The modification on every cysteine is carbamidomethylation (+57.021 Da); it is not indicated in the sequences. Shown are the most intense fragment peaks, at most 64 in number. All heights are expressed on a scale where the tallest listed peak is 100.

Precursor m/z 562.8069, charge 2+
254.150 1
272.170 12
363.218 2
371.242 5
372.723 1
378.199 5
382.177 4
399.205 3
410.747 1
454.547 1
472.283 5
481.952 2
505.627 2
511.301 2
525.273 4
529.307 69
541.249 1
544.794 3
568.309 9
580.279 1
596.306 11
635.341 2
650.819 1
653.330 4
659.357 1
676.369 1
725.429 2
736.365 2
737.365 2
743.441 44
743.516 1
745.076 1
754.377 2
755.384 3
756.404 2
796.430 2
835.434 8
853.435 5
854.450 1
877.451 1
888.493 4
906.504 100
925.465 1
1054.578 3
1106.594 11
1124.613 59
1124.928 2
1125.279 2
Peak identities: 272.17 (y2+), 363.22 (y6-H2O++), 371.24 (y3+), 382.18 (b3+), 472.28 (y4+), 511.30 (y5-H2O+), 525.27 (FYK(hib) internal), 529.31 (y5+), 568.31 (a4+), 596.31 (b4+), 653.33 (b5+), 725.43 (y6-H2O+), 736.37 (b6-H2O+), 737.37 (b6-NH3+), 743.44 (y6+), 754.38 (b6+), 835.43 (b7-H2O+), 853.44 (b7+), 888.49 (y7-H2O+), 906.50 (y7+), 1124.61 (parent+)
Top hit: AFYK(hib)GTVPR
ID confidence: fairly high
Modified residues: hydroxyisobutyrylation on K4 | Molecular formula: C53H81N13O14 | Calculated mass: 1123.6026 Da | Error: -3.0 ppm | Bond coverage: 6 of 8 | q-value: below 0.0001 | Taxon: Mus musculus | Observed mass: 1123.599 Da | Residues the ladder does not order: A1-F2, P8-R9

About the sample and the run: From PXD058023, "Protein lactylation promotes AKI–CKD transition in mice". Organism(s): Mus musculus. Sample conditions: material: kidney. The protein sample was treated with trypsin for digestion. Spectra were acquired on timsTOF Pro. Processing: isotope clusters collapsed and converted to charge 1; other peaks left as measured.